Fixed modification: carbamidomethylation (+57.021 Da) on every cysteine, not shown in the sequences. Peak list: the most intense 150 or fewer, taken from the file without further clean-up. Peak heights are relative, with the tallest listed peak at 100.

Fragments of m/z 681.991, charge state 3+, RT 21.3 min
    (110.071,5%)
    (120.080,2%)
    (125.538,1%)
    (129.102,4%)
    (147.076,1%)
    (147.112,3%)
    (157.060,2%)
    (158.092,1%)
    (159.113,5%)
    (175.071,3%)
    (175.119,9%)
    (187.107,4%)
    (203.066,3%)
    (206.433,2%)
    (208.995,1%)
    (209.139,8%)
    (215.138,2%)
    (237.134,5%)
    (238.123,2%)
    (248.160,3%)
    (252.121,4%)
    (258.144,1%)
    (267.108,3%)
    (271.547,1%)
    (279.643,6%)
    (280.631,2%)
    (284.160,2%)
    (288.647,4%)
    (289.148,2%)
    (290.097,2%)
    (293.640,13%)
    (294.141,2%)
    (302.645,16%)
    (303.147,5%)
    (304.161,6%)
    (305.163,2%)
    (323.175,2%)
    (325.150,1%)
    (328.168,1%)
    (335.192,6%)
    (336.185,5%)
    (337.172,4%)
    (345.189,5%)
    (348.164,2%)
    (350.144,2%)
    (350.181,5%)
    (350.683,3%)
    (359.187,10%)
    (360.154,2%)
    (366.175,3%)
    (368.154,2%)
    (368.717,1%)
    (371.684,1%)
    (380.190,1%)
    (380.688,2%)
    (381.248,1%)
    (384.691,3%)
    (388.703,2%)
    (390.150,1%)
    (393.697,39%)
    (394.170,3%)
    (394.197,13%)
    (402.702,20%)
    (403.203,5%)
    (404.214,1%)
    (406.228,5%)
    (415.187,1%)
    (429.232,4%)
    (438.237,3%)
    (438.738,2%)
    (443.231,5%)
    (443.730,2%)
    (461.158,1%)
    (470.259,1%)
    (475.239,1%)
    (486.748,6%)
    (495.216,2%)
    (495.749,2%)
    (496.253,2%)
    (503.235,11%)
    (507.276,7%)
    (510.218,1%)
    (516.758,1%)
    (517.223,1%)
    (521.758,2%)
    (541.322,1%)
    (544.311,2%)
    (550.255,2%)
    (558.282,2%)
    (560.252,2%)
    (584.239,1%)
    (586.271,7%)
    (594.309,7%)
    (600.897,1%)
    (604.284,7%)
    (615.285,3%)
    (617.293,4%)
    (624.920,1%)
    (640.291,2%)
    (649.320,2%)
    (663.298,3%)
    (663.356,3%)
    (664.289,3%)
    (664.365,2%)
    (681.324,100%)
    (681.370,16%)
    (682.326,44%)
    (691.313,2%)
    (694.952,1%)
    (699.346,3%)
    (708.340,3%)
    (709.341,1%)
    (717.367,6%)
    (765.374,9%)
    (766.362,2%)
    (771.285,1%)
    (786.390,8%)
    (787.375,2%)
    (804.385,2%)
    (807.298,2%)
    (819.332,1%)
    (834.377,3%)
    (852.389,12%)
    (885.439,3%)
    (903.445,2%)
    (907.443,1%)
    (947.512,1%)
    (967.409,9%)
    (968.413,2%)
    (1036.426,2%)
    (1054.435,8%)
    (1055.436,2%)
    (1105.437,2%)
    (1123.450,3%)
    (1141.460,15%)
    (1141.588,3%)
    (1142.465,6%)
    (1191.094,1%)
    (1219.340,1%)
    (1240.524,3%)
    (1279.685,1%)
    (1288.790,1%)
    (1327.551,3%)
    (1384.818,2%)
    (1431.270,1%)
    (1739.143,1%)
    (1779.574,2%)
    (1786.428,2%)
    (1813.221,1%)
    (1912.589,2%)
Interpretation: HVEHTLSVSSDSGNSTASTK
How sure: near certain
PTMs: none
Molecular formula: C82H134N26O35
Calculated monoisotopic mass: 2042.9505 Da
Share of listed intensity explained: 42%
From protein: Tensin-1 (TNS1, Q9HBL0)
Taxon: Homo sapiens
Neutral mass: 2042.951 Da
Annotated peaks: immonium H at 110.071, y(1)-H2O at 129.102, internal-SS-CO at 147.076, y(1) at 147.112, internal-SS-H2O at 157.060, internal-SV-CO at 159.113, internal-SS at 175.071, internal-SV at 187.107, internal-SD at 203.066, a(2) at 209.139, internal-TL at 215.138, b(2) at 237.134, y(2) at 248.160, b(4)(2+) at 252.121, internal-EH at 267.108, internal-SSD at 290.097, b(5)-H2O(2+) at 293.640, b(5)-H2O(2+) M+1 at 294.141, b(5)(2+) at 302.645, b(5)(2+) M+1 at 303.147, y(3) at 335.192, b(3)-H2O at 348.164, internal-EHT-H2O at 350.144, b(6)-H2O(2+) at 350.181, b(6)-H2O(2+) M+1 at 350.683, b(6)(2+) at 359.187, b(3) at 366.175, internal-EHT at 368.154, b(7)-H2O(2+) at 393.697, b(7)-H2O(2+) M+1 at 394.197, b(7)(2+) at 402.702, b(7)(2+) M+1 at 403.203, y(4) at 406.228, b(8)-H2O(2+) at 443.231, b(8)-H2O(2+) M+1 at 443.730, a(4) at 475.239, b(9)-H2O(2+) at 486.748, b(9)(2+) at 495.749, b(9)(2+) M+1 at 496.253, b(4) at 503.235, y(5) at 507.276, b(5)-H2O at 586.271, y(6) at 594.309, b(5) at 604.284, b(12)(2+) at 640.291, b(6) at 717.367, y(8) at 765.374, b(7)-H2O at 786.390

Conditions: Biological source: Homo sapiens. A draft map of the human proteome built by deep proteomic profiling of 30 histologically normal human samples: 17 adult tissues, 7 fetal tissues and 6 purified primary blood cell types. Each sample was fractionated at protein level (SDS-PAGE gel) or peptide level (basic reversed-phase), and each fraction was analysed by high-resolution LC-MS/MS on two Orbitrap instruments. Sample details: clinical group: histologically normal; time: adult; material: ovary; extract: basic reversed-phase peptide fractionation; method: basic reversed-phase fractionation, LTQ Orbitrap Elite; fraction: 22. Note that fragmentation was by HCD.